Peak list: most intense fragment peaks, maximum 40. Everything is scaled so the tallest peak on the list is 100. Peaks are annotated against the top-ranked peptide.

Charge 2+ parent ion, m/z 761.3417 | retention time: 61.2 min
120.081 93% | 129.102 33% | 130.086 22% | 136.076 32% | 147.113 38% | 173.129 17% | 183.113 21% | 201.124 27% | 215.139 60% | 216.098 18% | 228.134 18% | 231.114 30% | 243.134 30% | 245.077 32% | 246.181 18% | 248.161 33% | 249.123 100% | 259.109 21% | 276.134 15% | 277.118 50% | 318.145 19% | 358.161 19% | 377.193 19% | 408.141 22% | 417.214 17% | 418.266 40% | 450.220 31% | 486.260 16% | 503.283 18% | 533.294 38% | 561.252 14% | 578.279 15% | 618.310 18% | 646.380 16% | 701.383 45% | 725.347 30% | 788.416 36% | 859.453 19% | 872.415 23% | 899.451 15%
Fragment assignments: y1 +K 147.113; y2 +T 248.161; y4 +SD 450.220; y5 +Q 578.279; y6 +F 725.347; y7 +F 872.415; b2 +IE 243.134; b3 +D 358.161; y1-H2O 129.102; y1-NH3 130.086; y5-NH3 561.252; a2 215.139; int(DEY) 408.141; immonium F 120.081; immonium Y 136.076
Rank 1: IEDEYFFQSDTK, firm
Molecular formula: C69H96N14O25
Theoretical neutral mass: 1520.6671 Da
Mass error: +1.1 ppm
Share of listed intensity explained: 42%
Bond coverage: 8 of 11
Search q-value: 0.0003
Protein match: Outer membrane protein assembly factor BamA (TDE_2601, Q73JH4)
Neutral mass: 1520.669 Da
Order taken from the database: I1-E2, E4-Y5, S9-D10

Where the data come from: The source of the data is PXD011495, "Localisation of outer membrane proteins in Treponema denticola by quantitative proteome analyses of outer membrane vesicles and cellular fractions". organism=Treponema denticola ATCC 35405. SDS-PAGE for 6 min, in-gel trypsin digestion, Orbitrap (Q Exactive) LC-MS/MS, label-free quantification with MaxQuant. Conditions of this sample: strain: ATCC 35405. Digestion of the proteins employed trypsin. The instrument in this experiment was Q Exactive; ions were fragmented by HCD.